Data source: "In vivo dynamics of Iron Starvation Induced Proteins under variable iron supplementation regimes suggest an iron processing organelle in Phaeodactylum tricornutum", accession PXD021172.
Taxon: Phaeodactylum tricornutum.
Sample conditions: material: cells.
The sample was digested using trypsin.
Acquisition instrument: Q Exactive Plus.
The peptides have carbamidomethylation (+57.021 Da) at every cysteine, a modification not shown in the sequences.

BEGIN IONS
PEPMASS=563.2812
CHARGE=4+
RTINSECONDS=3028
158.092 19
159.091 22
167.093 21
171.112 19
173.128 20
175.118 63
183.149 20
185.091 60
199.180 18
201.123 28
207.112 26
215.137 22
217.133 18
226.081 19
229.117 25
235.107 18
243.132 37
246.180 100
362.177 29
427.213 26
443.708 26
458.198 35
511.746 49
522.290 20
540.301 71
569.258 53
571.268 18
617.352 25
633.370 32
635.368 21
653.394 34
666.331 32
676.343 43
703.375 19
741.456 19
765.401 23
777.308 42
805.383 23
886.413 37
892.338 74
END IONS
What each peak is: y5 at 617.352 | b6²⁺ at 362.177 | b7 +Y at 886.413 | b7²⁺ at 443.708 | b10²⁺ +PTG at 571.268
Call: VRTDHNYPTGFMDVVELEK
Est. probability: 60%